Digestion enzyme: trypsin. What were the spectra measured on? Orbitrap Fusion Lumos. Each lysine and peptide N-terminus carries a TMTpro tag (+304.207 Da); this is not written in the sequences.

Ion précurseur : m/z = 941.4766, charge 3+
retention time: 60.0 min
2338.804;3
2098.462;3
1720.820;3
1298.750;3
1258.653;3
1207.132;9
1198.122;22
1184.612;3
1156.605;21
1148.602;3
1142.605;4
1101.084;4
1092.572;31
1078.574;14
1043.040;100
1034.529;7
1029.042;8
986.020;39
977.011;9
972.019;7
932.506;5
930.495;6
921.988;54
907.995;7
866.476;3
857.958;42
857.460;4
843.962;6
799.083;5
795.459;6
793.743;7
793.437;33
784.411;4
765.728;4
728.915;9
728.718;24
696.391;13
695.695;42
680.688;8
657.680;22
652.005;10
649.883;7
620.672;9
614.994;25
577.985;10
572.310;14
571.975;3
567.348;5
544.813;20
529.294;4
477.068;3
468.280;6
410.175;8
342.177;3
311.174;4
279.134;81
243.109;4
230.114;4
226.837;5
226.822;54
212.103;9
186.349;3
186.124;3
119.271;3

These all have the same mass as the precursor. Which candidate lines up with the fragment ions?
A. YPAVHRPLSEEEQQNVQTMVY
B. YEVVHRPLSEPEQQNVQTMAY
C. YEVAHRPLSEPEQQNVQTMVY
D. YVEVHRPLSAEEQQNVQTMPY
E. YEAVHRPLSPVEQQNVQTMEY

Answer: D, YVEVHRPLSAEEQQNVQTMPY.

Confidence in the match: confident
Peak labels:
1043.040 → b15^2+
279.134 → y2
921.988 → b13^2+
857.958 → b12^2+
986.020 → b14^2+
793.437 → b11^2+
1092.572 → b16^2+
1198.122 → b18-18^2+
1156.605 → b17^2+
544.813 → b6^2+
696.391 → b3
728.915 → b10^2+
1207.132 → b18^2+
212.103 → int QT-18
977.011 → b14-18^2+
410.175 → y3
1034.529 → b15-17^2+
649.883 → b8^2+
795.459 → b4
468.280 → b1
567.348 → b2
243.109 → int QN
230.114 → int QT
1298.750 → b8
342.177 → int QNV